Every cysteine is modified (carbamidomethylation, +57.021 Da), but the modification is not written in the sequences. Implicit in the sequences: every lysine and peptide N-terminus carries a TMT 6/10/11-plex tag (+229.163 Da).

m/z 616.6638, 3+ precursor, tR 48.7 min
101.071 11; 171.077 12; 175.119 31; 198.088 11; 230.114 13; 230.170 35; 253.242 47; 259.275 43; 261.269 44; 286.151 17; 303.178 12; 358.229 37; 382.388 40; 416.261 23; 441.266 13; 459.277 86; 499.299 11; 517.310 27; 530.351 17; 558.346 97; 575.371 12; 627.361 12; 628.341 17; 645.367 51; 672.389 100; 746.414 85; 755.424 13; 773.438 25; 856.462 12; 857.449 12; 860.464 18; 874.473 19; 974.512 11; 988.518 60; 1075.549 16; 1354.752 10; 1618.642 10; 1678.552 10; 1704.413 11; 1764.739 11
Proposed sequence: QTVNTSNQTQTIQR
Confidence in the match: 99%
Modified residues: only the fixed ones | Molecular formula: C72[13C]4H131N24[15N]O28 | Theoretical neutral mass: 1846.9700 Da | Precursor mass error: -0.2 ppm | Intensity explained: 77% | Source protein: Coiled-coil domain-containing protein 170 (MGAL_10B083858, A0A8B6BSQ3) | Residues: 821-834 | Organism: Mytilus galloprovincialis | Residues whose order the peaks leave open: none
Fragment ions:
101.071 11 "imm Q"; 171.077 12 "none"; 175.119 31 "y_1"; 198.088 11 "none"; 230.114 13 "int. QT"; 230.170 35 "whole tag"; 253.242 47 "none"; 259.275 43 "none"; 261.269 44 "none"; 286.151 17 "y_2-NH3"; 303.178 12 "y_2"; 358.229 37 "b_1"; 382.388 40 "none"; 416.261 23 "y_3"; 441.266 13 "b_2-H2O"; 459.277 86 "b_2"; 499.299 11 "y_4-H2O"; 517.310 27 "y_4"; 530.351 17 "a_3"; 558.346 97 "b_3"; 575.371 12 "none"; 627.361 12 "y_5-H2O"; 628.341 17 "y_5-NH3"; 645.367 51 "y_5"; 672.389 100 "b_4"; 746.414 85 "y_6"; 755.424 13 "b_5-H2O"; 773.438 25 "b_5"; 856.462 12 "y_7-H2O"; 857.449 12 "y_7-NH3"; 860.464 18 "b_6"; 874.473 19 "y_7"; 974.512 11 "b_7"; 988.518 60 "y_8"; 1075.549 16 "y_9"; 1354.752 10 "none"; 1618.642 10 "none"; 1678.552 10 "none"; 1704.413 11 "none"; 1764.739 11 "none"

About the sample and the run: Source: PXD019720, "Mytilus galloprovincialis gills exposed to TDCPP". Organism(s): Mytilus galloprovincialis. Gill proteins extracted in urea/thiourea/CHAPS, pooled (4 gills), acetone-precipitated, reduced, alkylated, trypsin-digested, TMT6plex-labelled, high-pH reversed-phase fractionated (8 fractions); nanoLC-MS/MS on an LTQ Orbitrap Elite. Digested with trypsin. Analysis was carried out on LTQ Orbitrap Elite.